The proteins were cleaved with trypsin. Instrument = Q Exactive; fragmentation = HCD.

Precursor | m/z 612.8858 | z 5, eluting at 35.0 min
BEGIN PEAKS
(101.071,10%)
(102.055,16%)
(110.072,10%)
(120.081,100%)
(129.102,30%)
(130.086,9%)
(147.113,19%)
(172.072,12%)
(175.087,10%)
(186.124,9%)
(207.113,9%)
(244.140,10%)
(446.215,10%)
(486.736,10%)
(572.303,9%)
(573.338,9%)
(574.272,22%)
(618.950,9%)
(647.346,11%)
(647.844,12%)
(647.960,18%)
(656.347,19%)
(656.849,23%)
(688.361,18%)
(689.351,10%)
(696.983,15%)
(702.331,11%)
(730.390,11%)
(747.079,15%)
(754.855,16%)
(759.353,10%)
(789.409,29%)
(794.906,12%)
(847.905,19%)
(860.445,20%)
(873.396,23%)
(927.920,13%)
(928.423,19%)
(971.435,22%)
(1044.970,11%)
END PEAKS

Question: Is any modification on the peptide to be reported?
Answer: Yes; oxidation on W3 and carbamidomethylation on C11.

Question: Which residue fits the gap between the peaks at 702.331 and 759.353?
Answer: The spacing of 57.022 matches glycine (G), whose residue mass is 57.021.

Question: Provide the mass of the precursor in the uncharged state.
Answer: Computed: 3059.393 Da. Method: (m/z − 1.00728) × 5.

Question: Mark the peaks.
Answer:
- y1 +K, 147.113
- y12++, 754.855
- y14++ +SV, 847.905
- y15++ +C[+57.0215], 927.920
- y15+++, 618.950
- y16++ +S, 971.435
- y16+++, 647.960
- y17++ +F, 1044.970
- y17+++, 696.983
- b2 +SR, 244.140
- b3 +W[+15.9949], 446.215
- b4 +Q, 574.272
- b5 +Q, 702.331
- b6 +G, 759.353
- b7 +N, 873.396
- b8++ +V, 486.736
- y1-H2O, 129.102
- y1-NH3, 130.086
- internal GN, 172.072
- immonium Q, 101.071
- immonium E, 102.055
- immonium H, 110.072
- immonium F, 120.081
- y15++ iso1, 928.423

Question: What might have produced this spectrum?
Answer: {"SRW[+15.9949]QQGNVFSC[+57.0215]SVMHEALHNHYTQK": 0.90}